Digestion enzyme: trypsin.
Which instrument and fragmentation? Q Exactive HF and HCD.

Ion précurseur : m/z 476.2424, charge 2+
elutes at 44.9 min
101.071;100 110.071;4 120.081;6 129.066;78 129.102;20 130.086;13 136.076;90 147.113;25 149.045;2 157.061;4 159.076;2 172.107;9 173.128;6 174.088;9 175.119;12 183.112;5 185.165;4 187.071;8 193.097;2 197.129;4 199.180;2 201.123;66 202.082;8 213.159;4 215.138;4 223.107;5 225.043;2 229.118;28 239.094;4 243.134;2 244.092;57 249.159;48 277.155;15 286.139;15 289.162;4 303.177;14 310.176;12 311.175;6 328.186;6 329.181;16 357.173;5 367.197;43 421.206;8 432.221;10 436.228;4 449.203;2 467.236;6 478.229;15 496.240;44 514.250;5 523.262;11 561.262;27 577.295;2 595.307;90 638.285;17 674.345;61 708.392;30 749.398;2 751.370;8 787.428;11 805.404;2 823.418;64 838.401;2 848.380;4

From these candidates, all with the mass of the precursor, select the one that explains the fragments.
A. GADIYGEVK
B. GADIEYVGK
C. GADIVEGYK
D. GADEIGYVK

The answer is C. b and y ion matches: 7 for A, 7 for B, 10 for C and 5 for D.

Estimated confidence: very high
Assigned peaks:
| m/z | ion |
|---|---|
| 147.113 | y1+ |
| 310.176 | y2+ |
| 367.197 | y3+ |
| 496.240 | y4+ |
| 595.307 | y5+ |
| 708.392 | y6+ |
| 823.418 | y7+ |
| 129.066 | b2+ |
| 244.092 | b3+ |
| 357.173 | b4+ |
| 129.102 | y1-H2O+ |
| 130.086 | y1-NH3+ |
| 478.229 | y4-H2O+ |
| 577.295 | y5-H2O+ |
| 805.404 | y7-H2O+ |
| 101.071 | a2+ |
| 329.181 | a4+ |
| 467.236 | p-H2O++ |
| 159.076 | int AD-CO |
| 185.165 | int IV-CO |
| 187.071 | int AD |
| 201.123 | int DI-CO |
| 213.159 | int IV |
| 229.118 | int DI |
| 286.139 | int VEG |
| 328.186 | int DIV |
| 449.203 | int VEGY |
| 136.076 | immonium Y |